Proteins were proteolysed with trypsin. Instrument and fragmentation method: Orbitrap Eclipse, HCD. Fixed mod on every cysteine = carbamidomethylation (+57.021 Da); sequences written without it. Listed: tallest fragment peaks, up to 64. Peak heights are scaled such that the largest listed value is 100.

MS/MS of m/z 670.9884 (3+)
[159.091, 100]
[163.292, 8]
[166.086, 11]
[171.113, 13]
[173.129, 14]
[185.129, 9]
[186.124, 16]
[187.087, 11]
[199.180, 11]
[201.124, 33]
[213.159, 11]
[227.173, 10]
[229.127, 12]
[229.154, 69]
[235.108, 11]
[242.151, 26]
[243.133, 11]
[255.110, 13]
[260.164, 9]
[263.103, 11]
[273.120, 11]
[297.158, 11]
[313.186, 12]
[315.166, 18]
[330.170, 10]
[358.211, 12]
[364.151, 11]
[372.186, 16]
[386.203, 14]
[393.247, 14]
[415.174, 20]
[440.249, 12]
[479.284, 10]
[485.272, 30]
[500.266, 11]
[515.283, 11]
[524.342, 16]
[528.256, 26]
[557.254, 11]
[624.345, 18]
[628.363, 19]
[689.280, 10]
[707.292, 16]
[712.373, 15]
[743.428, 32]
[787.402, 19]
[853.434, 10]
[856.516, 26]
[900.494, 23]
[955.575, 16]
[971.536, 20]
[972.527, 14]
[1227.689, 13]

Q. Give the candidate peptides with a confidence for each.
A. FDTVEDFWALYNHIQL
Certainty: 99%

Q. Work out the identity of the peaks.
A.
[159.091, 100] immonium W
[163.292, 8] none
[166.086, 11] none
[171.113, 13] none
[173.129, 14] none
[185.129, 9] none
[186.124, 16] none
[187.087, 11] none
[199.180, 11] none
[201.124, 33] none
[213.159, 11] none
[227.173, 10] none
[229.127, 12] none
[229.154, 69] none
[235.108, 11] a2
[242.151, 26] y2-H2O
[243.133, 11] y2-NH3
[255.110, 13] none
[260.164, 9] y2
[263.103, 11] b2
[273.120, 11] none
[297.158, 11] none
[313.186, 12] none
[315.166, 18] none
[330.170, 10] none
[358.211, 12] none
[364.151, 11] b3
[372.186, 16] none
[386.203, 14] none
[393.247, 14] none
[415.174, 20] internal YNH
[440.249, 12] none
[479.284, 10] none
[485.272, 30] none
[500.266, 11] none
[515.283, 11] none
[524.342, 16] none
[528.256, 26] internal LYNH
[557.254, 11] none
[624.345, 18] y5
[628.363, 19] none
[689.280, 10] b6-H2O
[707.292, 16] b6
[712.373, 15] none
[743.428, 32] none
[787.402, 19] y6
[853.434, 10] none
[856.516, 26] none
[900.494, 23] y7
[955.575, 16] none
[971.536, 20] y8
[972.527, 14] none
[1227.689, 13] none

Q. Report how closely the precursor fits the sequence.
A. The calculated m/z comes out at 670.9914, for an error of -4.4 ppm.

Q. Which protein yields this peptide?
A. Eukaryotic translation initiation factor 4E (Eif4e, A0A9J7KDQ3), residues 70 to 85 (shared; other genes: 2).

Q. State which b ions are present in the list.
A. b2, b3 and b6.